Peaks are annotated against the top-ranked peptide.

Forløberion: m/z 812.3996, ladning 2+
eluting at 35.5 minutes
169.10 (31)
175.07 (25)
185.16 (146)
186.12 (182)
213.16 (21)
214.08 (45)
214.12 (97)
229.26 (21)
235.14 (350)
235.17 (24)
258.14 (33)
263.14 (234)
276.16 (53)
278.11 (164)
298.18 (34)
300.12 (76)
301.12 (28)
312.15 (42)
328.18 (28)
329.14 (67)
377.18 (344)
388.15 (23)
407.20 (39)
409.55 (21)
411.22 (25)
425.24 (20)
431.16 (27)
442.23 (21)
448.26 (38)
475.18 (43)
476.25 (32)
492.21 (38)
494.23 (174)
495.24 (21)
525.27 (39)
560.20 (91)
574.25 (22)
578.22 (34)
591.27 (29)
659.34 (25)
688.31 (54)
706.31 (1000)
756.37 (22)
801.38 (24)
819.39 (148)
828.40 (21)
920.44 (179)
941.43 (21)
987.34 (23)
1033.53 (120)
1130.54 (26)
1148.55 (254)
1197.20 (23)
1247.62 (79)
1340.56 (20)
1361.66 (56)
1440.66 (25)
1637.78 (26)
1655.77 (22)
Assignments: y2 +EK (276.16); y3 +M (407.20); y4 +S (494.23); y6 +PD (706.31); y7 +I (819.39); y8 +T (920.44); y9 +L (1033.53); y10 +D (1148.55); y11 +V (1247.62); y12 +N (1361.66); b2 +VY (263.14); b3 +N (377.18); b4 +V (476.25); y2-H2O (258.14); y7-H2O (801.38); y10-H2O (1130.54); b5-NH3 (574.25); a2 (235.14); a4 (448.26); int. NV-CO (186.12); int. NV (214.12); int. YN (278.11); int. PDS (300.12); int. VDL (328.18); int. NVD (329.14); int. PDSM (431.16); int. NVDL (442.23); int. YNVD (492.21); int. PDSME (560.20)
Likeliest peptide: VYNVDLTIPDSMEK
Match probability: 0.99
Runners-up: none
Monoisotopic mass: 1622.7862 Da
Explained intensity: 81%
Backbone bonds with an ion: 10 of 13
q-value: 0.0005
Neutral mass: 1622.785 Da
Order not fixed by the main ion series: V1-Y2, P9-D10, E13-K14

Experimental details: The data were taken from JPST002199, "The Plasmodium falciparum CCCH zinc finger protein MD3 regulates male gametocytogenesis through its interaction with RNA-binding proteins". Sample details: organism: Plasmodium falciparum. Enzyme used for proteolysis: trypsin. Fragmentation mode: HCD.